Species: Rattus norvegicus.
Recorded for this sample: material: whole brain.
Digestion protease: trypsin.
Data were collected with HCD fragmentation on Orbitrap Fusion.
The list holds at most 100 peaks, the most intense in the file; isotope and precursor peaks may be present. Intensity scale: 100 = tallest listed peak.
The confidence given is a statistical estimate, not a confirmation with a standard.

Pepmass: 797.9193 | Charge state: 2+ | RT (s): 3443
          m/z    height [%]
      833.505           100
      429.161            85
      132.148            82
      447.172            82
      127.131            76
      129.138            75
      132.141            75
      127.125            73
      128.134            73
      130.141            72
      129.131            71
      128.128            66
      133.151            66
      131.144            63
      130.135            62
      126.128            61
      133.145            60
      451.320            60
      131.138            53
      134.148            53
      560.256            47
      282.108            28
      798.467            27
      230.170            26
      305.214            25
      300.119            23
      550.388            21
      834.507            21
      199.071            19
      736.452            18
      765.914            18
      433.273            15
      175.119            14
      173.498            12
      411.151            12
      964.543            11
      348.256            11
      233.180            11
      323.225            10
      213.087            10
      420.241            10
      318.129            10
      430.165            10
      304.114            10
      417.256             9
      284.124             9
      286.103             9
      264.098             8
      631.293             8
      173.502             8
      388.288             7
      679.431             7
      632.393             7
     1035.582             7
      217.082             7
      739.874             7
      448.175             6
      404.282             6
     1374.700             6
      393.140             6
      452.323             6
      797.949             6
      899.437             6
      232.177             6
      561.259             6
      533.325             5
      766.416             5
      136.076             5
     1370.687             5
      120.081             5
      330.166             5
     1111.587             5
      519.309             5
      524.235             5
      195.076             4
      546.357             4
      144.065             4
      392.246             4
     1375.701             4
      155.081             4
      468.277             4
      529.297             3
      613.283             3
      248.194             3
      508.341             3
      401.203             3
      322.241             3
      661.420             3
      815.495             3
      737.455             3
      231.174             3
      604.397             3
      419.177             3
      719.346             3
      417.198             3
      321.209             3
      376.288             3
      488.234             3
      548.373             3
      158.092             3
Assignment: (ac)-TSSEIAMPGEVK(tmtpro)
Estimated probability: 99%
Molecular formula: C62[13C]7H116N14[15N]2O24S | Theoretical neutral mass: 1593.8245 Da | Explained intensity: 82% | Cleavages seen: 10 of 11 | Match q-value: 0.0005 | From protein: Retinal dehydrogenase 2 (Aldh1a2, Q63639) | Measured neutral mass: 1593.824 Da | Order taken from the database: none
Fragment annotation: 451.320: y1 | 550.388: y2 | 679.431: y3 | 736.452: y4 | 833.505: y5 | 964.543: y6 | 1035.582: y7 | 144.065: b1 | 318.129: b3 | 447.172: b4 | 560.256: b5 | 631.293: b6 | 661.420: y3-18 | 815.495: y5-18 | 213.087: b2-18 | 300.119: b3-18 | 429.161: b4-18 | 613.283: b6-18 | 419.177: a4 | 155.081: int. PG | 199.071: int. SE-18 | 217.082: int. SE | 284.124: int. PGE | 286.103: int. SSE-18 | 304.114: int. SSE | 330.166: int. SEI | 401.203: int. SEIA | 417.198: int. SSEI | 305.214: cleaved tag | 126.128: reporter ion | 127.125: reporter ion | 127.131: reporter ion | 128.128: reporter ion | 128.134: reporter ion | 129.131: reporter ion | 129.138: reporter ion | 130.135: reporter ion | 130.141: reporter ion | 131.138: reporter ion | 131.144: reporter ion | 132.141: reporter ion | 132.148: reporter ion | 133.145: reporter ion | 133.151: reporter ion | 134.148: reporter ion | 430.165: b4-18 13C | 448.175: b4 13C | 452.323: y1 13C | 561.259: b5 13C | 737.455: y4 13C | 834.507: y5 13C